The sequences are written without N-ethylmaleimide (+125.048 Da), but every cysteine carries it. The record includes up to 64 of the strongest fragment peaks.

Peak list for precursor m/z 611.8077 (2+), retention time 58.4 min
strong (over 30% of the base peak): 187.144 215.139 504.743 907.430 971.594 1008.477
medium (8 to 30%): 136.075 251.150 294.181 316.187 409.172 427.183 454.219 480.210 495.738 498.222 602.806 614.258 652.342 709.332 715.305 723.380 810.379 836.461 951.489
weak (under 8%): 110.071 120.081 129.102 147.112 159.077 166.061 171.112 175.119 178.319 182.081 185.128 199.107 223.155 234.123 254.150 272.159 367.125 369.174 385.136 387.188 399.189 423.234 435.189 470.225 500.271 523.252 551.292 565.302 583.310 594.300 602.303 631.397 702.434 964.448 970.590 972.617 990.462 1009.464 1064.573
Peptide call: TITPTWNDFK 0.99
Elemental formula: C57H83N13O17 | Calculated mass: 1221.6030 Da | Error: -1.7 ppm | Matched intensity: 60% | Bond coverage: 7 of 9 | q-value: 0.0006 | Observed mass: 1221.601 Da
Annotation: 120.081 is F immonium, 129.102 is y1-H2O, 147.112 is y1, 171.112 is int. TP-CO, 187.144 is a2, 199.107 is int. TP, 215.139 is b2, 294.181 is y2, 316.187 is b3, 454.219 is y7++, 495.738 is y8-H2O++, 504.743 is y8++, 523.252 is y4, 602.806 is precursor-H2O++, 614.258 is int. PTWND, 709.332 is y5, 810.379 is y6, 907.430 is y7, 990.462 is y8-H2O, 1008.477 is y8
Probably co-isolated: GTLDLATQTFR/2 at m/z 611.82, with 159.077 is b2, 175.119 is y1, 272.159 is b3, 387.188 is b4, 423.234 is y3, 500.271 is b5, 551.292 is y4, 652.342 is y5, 723.380 is y6, 836.461 is y7, 951.489 is y8, 1064.573 is y9

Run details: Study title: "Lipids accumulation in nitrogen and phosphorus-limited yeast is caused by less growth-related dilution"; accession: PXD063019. Organisms in this study: Yarrowia lipolytica and Rhodotorula toruloides. Sample conditions: strain: IFO0880; material: cells; method: label-free data-dependent acquisition, Orbitrap Fusion Lumos. Digestion protease: trypsin. MS2 fragmentation method: HCD.